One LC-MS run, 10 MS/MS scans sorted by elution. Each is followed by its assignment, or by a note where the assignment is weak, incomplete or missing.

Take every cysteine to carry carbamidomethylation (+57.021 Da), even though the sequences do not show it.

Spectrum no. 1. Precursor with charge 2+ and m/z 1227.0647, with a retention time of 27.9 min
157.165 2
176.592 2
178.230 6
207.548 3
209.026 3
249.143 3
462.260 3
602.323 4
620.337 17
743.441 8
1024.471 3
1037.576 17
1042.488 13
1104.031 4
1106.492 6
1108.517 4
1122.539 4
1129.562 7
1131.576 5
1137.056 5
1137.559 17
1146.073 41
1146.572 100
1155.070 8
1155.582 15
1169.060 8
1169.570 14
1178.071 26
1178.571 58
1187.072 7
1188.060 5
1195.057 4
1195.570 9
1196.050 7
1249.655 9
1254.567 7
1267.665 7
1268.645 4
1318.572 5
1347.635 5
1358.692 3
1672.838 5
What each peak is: 1178.571: prec-H3PO4++ 13C, 1178.071: prec-H3PO4++, 620.337: y6, 1037.576: b10-H3PO4, 1042.488: y10-CH4SO, 1249.655: b12-H3PO4, 1195.570: prec-CH4SO++ 13C, 743.441: b7, 1254.567: y12-CH4SO, 1106.492: y10, 1347.635: b12, 1318.572: y12, 1195.057: prec-CH4SO++, 602.323: y6-H2O
ID: ILVSSSRPQS[Phospho]PDHM[Oxidation]SDASISSR
Conf.: 60%
Other candidates: something unlisted 40%

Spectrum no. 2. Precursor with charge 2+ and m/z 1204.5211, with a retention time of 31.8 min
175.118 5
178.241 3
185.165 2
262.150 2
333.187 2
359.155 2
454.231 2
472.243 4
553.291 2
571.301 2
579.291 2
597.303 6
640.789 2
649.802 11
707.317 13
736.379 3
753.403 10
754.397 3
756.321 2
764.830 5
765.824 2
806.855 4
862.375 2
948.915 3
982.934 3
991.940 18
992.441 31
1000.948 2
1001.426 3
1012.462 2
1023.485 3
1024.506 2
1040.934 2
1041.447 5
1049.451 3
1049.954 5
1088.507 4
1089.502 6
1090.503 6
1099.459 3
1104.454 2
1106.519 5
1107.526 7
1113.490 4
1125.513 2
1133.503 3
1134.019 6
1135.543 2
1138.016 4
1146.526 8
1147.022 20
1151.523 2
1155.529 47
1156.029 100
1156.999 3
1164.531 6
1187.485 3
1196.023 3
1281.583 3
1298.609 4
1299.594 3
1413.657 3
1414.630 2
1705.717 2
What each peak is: 1156.029: prec-H3PO4++ 13C, 1155.529: prec-H3PO4++, 992.441: y18-H3PO4++ 13C, 991.940: y18-H3PO4++, 707.317: y12++, 649.802: y11++, 753.403: y6, 597.303: y5, 175.118: y1, 764.830: y13++, 1049.954: y19-H3PO4++ 13C, 472.243: b5, 1298.609: y11, 1023.485: y9-NH3, 736.379: y6-NH3, 1281.583: y11-NH3, 1196.023: prec-NH3++, 1049.451: y19-H3PO4++, 1040.934: y18++, 333.187: y3, 262.150: y2, 579.291: y5-H2O, 553.291: b6-H2O, 1151.523: y10-H2O, 1012.462: b10-H3PO4, 862.375: b8-H2O, 359.155: int(VDSG), 185.165: a2, 454.231: b5-H2O, 571.301: b6, 756.321: y13-NH3++, 640.789: y11-H2O++
ID: IVDSGVQT[Phospho]DDEETADRTYASR
Conf.: 90%
Other candidates: IVDS[Phospho]GVQTDDEETADRTYASR 5%
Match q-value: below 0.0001
Residues whose order the peaks leave open: I1-D3, S4-G5, Q7-T8, E11-D15, T17-Y18

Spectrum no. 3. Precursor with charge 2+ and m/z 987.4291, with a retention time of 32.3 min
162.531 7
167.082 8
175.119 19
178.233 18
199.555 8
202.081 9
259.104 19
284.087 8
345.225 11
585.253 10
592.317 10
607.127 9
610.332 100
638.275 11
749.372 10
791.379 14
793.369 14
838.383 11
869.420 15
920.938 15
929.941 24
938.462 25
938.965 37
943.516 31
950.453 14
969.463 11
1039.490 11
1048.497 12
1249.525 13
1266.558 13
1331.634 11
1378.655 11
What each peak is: 610.332: y6, 175.119: y1, 259.104: b3, 1266.558: b13-H3PO4, 1039.490: y10-H3PO4, 592.317: y6-H2O, 202.081: b2
ID: NSGLGSPSHLCSS[Phospho]PPGPSR
Conf.: 85%
Other candidates: something unlisted 15%
Residues whose order the peaks leave open: N1-S2, L4-S13, P14-S18

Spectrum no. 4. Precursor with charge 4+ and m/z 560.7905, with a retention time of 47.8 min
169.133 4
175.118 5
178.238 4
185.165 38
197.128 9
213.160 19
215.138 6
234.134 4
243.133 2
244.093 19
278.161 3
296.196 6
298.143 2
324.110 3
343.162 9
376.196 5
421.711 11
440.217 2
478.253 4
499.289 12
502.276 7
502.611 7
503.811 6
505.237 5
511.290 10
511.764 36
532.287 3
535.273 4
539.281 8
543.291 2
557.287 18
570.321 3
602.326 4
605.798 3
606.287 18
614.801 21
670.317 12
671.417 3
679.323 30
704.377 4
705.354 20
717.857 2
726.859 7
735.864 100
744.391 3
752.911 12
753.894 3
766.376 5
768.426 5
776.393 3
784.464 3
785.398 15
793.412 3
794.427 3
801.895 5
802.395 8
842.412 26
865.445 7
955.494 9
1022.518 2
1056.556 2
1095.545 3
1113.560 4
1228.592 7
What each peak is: 511.764: y11-H3PO4++, 842.412: y17-H2O++, 244.093: b2, 785.398: b15++, 752.911: y16-H3PO4++, 499.289: y5, 511.290: a5, 343.162: b3, 802.395: y16++ 13C, 539.281: b5, 296.196: int(VPV), 376.196: y8-NH3++, 768.426: y8, 801.895: y16++, 704.377: y15-H3PO4++, 776.393: b15-H2O++, 570.321: y6, 440.217: b4, 1022.518: y11-H3PO4
ID: DQVPVVPGSLKGQS[Phospho]PTAPGPTK
Conf.: 90%
Other candidates: DQVPVVPGS[Phospho]LKGQSPTAPGPTK 5%
Residues whose order the peaks leave open: D1-Q2, P7-S14, P18-K22

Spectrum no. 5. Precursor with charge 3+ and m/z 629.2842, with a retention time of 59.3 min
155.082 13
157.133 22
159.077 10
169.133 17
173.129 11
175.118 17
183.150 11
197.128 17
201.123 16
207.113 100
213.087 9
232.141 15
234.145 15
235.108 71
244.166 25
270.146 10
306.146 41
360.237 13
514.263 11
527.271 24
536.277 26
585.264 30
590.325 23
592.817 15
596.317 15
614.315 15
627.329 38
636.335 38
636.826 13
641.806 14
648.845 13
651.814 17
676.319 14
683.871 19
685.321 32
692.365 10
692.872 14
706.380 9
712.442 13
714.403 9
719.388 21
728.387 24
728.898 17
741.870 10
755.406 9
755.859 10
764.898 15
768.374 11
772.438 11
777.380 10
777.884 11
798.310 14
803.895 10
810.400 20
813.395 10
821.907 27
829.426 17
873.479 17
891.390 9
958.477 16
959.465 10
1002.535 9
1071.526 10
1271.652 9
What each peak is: 207.113: a2, 235.108: b2, 306.146: b3, 685.321: y12-H3PO4++, 585.264: y10-H3PO4++, 590.325: y5, 873.479: y8-H3PO4, 175.118: y1, 232.141: y2, 641.806: y11-H3PO4++, 360.237: y3, 772.438: y7-H3PO4, 777.884: y14-H3PO4++ 13C, 777.380: y14-H3PO4++, 741.870: y13-H3PO4++
ID: YAALSLS[Phospho]ETS[Phospho]LTEKGR
Conf.: 90%
Other candidates: YAALSLS[Phospho]ET[Phospho]SLTEKGR 5%
Residues whose order the peaks leave open: Y1-A2, L4-L11, T12-E13

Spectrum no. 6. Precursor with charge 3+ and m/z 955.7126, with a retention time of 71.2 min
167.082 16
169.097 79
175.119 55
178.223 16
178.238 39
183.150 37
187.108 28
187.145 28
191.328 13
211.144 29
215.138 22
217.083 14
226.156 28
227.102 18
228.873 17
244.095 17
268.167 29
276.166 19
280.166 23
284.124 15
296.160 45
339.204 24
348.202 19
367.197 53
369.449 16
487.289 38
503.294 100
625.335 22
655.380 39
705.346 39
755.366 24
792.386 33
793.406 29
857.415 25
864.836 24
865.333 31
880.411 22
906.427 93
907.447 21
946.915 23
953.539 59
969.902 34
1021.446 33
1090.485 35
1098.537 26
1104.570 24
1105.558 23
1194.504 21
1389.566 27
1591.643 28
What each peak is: 503.294: y5, 906.427: y10, 169.097: b2, 175.119: y1, 705.346: y7, 1090.485: y12-H3PO4, 792.386: y8, 1021.446: y11, 348.202: int(PLH), 276.166: y2
ID: APLS[Phospho]FTNPLHSDDSDS[Phospho]DGGSSDGAVTR
Conf.: 25%
Other candidates: APLSFT[Phospho]NPLHSDDSDS[Phospho]DGGSSDGAVTR 15%; APLSFTNPLHS[Phospho]DDSDS[Phospho]DGGSSDGAVTR 10%; APLSFTNPLHSDDS[Phospho]DS[Phospho]DGGSSDGAVTR 10%; something unlisted 40%

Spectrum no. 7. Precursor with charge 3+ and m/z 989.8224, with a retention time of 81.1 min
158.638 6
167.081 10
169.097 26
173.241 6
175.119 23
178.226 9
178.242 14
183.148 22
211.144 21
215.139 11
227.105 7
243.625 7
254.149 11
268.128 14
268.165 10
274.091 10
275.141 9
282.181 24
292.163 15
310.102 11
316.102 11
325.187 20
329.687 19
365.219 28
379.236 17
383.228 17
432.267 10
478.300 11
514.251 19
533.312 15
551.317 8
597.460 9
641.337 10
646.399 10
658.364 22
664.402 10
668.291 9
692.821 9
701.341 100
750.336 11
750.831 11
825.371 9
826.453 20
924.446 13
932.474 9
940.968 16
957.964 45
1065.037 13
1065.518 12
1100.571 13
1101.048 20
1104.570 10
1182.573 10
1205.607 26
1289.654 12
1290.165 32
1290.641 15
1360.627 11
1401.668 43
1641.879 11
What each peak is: 701.341: y12-H3PO4++, 957.964: y17-H3PO4++, 1401.668: y12-H3PO4, 1290.165: y24-H3PO4++ 13C, 1205.607: y22-H3PO4++, 169.097: int(PA), 282.181: int(APL), 175.119: y1, 183.148: int(PL-CO), 658.364: y5, 211.144: int(PL), 826.453: y7-H3PO4, 514.251: int(PSTLD), 329.687: y5++, 379.236: int(PAPL), 383.228: int(PLAT), 292.163: b2, 924.446: y7, 1065.037: y19-H3PO4++, 1289.654: y24-H3PO4++, 750.831: y12++ 13C, 750.336: y12++, 215.139: int(TL), 641.337: y5-NH3, 432.267: y3, 825.371: y6, 275.141: b2-NH3, 551.317: int(PAPLAT), 227.105: int(PE)
ID: YKPAPLATLPSTLDPAEYDVS[Phospho]PETRR
Conf.: 90%
Other candidates: n/a
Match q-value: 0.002
Residues whose order the peaks leave open: Y1-K2, P3-D14, P15-D19, P22-E23, T24-R25

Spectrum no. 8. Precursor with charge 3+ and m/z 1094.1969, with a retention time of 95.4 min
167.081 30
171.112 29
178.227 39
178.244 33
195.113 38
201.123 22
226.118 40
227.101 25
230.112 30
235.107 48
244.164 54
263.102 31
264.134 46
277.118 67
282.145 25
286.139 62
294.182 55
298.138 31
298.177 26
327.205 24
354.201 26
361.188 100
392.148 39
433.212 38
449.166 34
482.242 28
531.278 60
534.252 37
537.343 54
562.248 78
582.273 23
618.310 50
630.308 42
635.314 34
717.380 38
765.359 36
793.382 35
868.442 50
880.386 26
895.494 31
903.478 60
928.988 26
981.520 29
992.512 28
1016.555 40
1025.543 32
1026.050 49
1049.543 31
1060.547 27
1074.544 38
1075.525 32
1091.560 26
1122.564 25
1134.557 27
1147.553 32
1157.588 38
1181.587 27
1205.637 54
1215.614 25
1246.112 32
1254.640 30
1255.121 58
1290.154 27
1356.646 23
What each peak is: 562.248: b5, 286.139: b3, 537.343: y5-H3PO4, 244.164: y2, 1026.050: y20-H3PO4++ 13C, 226.118: int(GPA), 1074.544: y20++, 534.252: a5, 793.382: y7, 635.314: y5, 1025.543: y20-H3PO4++, 298.138: int(PAE), 171.112: b2, 327.205: y3-H3PO4
ID: GLDFEIPPPS[Phospho]PPLNLHELSGPAEGTPLT[Phospho]PK
Conf.: 85%
Other candidates: something unlisted 15%
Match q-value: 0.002
Residues whose order the peaks leave open: G1-L2, F4-E5, I6-S10, P11-E23, G24-T25, P26-T28, P29-K30

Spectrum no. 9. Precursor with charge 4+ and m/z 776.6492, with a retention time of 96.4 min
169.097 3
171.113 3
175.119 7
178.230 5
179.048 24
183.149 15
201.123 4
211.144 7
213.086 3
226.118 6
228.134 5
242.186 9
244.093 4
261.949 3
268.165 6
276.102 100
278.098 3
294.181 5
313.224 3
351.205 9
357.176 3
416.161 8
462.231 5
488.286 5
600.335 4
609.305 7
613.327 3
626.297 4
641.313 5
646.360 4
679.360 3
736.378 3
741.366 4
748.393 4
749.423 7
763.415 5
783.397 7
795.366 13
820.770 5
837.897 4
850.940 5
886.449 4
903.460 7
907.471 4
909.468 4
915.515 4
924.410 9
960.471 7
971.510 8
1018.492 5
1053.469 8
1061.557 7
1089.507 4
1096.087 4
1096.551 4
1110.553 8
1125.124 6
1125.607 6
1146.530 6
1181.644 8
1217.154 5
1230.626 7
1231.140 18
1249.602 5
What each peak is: 276.102: y2, 179.048: y1, 183.149: int(PL-CO), 242.186: b2, 971.510: b17-H3PO4++, 1181.644: b21-H3PO4++, 416.161: y4-H2O, 1061.557: b10-NH3, 211.144: int(PL), 268.165: int(PLG), 626.297: y6-H2O, 201.123: int(SI), 915.515: b9, 313.224: b3, 613.327: b11++, 171.113: int(LG)
ID: LKAEVSSSIYFHKPRES[Phospho]PPLLPLGTPC
Conf.: 85%
Other candidates: something unlisted 15%
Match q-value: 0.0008
Residues whose order the peaks leave open: L1-K2, E4-I9, Y10-F11, H12-T25
Apparently also in the isolation window: AFVHWYVGEGMEEGEFSEAR (3+), giving 175.119: y1, 462.231: y4, 795.366: y7, 924.410: y8, 960.471: b8

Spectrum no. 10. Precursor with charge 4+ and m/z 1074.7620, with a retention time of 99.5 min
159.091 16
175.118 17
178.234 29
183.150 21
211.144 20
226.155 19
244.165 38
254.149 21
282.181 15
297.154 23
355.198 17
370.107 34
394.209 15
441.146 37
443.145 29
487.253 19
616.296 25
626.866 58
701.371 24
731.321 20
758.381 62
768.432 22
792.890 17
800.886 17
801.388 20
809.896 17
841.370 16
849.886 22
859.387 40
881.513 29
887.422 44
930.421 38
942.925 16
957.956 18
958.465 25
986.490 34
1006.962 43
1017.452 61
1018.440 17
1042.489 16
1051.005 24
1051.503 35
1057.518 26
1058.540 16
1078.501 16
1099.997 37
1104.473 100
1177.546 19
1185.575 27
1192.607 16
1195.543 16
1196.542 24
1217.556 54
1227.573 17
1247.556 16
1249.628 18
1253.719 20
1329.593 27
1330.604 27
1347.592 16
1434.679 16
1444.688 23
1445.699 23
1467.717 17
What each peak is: 1104.473: y10, 1017.452: y9, 1217.556: y11, 1006.962: b18++, 859.387: y7, 244.165: y2, 930.421: y8, 1099.997: b19++, 1051.503: b19-H3PO4++ 13C, 1330.604: b11-H2O 13C, 1329.593: b11-H2O, 958.465: b18-H3PO4++ 13C, 616.296: y5, 1051.005: b19-H3PO4++, 1445.699: y13 13C, 1444.688: y13, 297.154: int(PAQ), 849.886: b15-H2O++, 254.149: int(PGV), 731.321: y6, 487.253: y4, 226.155: y2-H2O, 957.956: b18-H3PO4++, 1249.628: b11-H3PO4, 1227.573: b34+++, 355.198: y3-NH3, 809.896: b15-H3PO4++, 159.091: W immonium, 942.925: b17++, 1347.592: b11, 841.370: y7-H2O
ID: LRTES[Phospho]IEEHATPNSAPAQWPGVSSLINLLSSAQDEDQPK
Conf.: 60%
Other candidates: LRT[Phospho]ESIEEHATPNSAPAQWPGVSSLINLLSSAQDEDQPK 20%; LRTESIEEHAT[Phospho]PNSAPAQWPGVSSLINLLSSAQDEDQPK 10%

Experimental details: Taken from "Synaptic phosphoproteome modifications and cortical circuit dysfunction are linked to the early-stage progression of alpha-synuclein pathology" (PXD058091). Sample: Mus musculus. Sample conditions: strain: C57; material: sensorimotor cortex homogenate; treatment: alpha-synuclein preformed fibrils; time: 3 months post-injection; extract: phosphopeptide enrichment (PolyMAC). Proteolysis was carried out with trypsin. The measurements used Orbitrap Fusion Lumos as the mass spectrometer and HCD for fragmentation.